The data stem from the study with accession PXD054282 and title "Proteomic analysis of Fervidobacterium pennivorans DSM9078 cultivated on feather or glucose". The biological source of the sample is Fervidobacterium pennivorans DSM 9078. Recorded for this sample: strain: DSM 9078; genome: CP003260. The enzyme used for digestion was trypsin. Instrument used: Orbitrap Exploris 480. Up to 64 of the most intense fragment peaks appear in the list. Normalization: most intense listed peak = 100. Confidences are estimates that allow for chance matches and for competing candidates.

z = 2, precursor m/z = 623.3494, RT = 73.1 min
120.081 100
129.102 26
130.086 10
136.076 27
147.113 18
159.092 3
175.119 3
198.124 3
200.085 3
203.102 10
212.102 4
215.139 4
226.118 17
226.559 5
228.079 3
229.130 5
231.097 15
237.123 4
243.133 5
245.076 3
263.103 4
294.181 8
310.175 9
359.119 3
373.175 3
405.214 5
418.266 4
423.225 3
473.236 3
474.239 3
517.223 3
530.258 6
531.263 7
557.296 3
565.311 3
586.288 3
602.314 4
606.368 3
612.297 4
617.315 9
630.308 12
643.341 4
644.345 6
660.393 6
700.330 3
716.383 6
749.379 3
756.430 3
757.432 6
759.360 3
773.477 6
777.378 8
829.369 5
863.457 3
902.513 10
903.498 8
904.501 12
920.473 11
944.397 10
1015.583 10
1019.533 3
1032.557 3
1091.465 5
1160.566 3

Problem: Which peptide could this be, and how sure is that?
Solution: TEIEILETGLK
Assignment confidence: very high

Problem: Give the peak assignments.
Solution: 147.113 (y1), 418.266 (y4), 660.393 (y6), 773.477 (y7), 902.513 (y8), 231.097 (b2), 129.102 (y1-H2O), 130.086 (y1-NH3), 203.102 (a2)
Probable co-eluting peptide: KEDGSLFFDENYEFK, 3+, precursor 623.28. Ions: 294.181 (y2), 423.225 (y3), 517.223 (b5), 586.288 (y4), 630.308 (b6), 700.330 (y5), 777.378 (b7), 829.369 (y6), 944.397 (y7), 1091.465 (y8)